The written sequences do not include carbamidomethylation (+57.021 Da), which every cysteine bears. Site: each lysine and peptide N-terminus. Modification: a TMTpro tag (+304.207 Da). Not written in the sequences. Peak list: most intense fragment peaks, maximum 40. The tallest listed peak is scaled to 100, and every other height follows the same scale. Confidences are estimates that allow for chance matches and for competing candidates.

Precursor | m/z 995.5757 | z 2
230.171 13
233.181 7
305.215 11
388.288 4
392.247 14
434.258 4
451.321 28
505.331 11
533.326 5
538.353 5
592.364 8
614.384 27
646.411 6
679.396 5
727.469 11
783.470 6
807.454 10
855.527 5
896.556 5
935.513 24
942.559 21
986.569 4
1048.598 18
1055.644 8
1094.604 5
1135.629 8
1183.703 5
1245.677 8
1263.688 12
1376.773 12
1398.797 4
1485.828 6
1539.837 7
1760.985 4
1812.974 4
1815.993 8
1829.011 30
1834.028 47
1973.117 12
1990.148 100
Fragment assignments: [(451.321, "y1"), (538.353, "y2"), (1094.604, "y7"), (434.258, "b1"), (533.326, "b2"), (646.411, "b3"), (783.470, "b4"), (896.556, "b5"), (1539.837, "b11"), (505.331, "a2"), (986.569, "precursor-H2O(2+)"), (1990.148, "precursor"), (305.215, "whole tag")]
Sequence: EVIHLVQVDDSK
Match confidence: 99%
Molecular formula: C76[13C]14H150N18[15N]4O27 | Backbone bonds with an ion: 7 of 11 | Protein match: Lipase maturation factor (LMF2, A0A9F2R9J5) | Precursor neutral mass: 1989.137 Da | Order taken from the database: V6-D10

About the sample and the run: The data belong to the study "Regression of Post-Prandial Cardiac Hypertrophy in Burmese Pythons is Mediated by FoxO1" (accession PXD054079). Source species: Python bivittatus. Experimental condition: material: heart ventricle tissue; mixed: pooled feeding timepoints (TMT multiplex). The protein sample was treated with trypsin for digestion. Tandem mass spectra were obtained on Q Exactive HF-X. The peak lists were processed by MaxQuant, which moves fragments of known charge to their 1+ m/z.